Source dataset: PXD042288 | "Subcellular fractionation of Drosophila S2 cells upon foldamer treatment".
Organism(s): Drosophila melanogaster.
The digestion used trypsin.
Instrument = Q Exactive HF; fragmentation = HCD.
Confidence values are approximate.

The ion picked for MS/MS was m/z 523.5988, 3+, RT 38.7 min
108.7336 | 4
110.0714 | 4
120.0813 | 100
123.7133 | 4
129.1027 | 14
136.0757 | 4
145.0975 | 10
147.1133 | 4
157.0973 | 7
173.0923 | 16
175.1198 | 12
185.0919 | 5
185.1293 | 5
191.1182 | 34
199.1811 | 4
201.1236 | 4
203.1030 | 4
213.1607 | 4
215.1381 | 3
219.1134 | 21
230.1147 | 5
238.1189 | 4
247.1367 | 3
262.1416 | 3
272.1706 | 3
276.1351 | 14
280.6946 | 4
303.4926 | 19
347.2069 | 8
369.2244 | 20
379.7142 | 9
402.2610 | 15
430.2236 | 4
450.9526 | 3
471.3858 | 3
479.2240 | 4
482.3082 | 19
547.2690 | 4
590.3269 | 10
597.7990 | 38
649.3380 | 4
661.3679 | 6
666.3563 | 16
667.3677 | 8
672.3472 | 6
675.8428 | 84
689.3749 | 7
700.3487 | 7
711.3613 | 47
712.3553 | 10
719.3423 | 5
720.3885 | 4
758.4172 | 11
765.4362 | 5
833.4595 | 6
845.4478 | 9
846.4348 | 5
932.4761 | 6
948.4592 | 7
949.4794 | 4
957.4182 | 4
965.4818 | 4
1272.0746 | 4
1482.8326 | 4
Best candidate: FAGVTQFEATDARR
Estimated confidence: firm, 99%
PTMs: none; Calculated mass: 1567.7743 Da; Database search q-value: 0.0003; Observed mass: 1567.775 Da; Stretches of unproven order: F7-E8, A9-D11, A12-R13
Matched peaks: {"imm(F)": 120.0813, "internal-GV-CO": 129.1027, "internal-AT-CO": 145.0975, "internal-GV": 157.0973, "internal-AT": 173.0923, "y1": 175.1198, "a2": 191.1182, "internal-VT": 201.1236, "b2": 219.1134, "internal-TQ": 230.1147, "b3": 276.1351, "y3": 402.2610, "y9^2+": 547.2690, "y10^2+": 597.7990, "y6-NH3": 672.3472, "y12^2+": 675.8428, "y6": 689.3749, "y13^2+": 711.3613, "y8-NH3": 948.4592, "y8": 965.4818}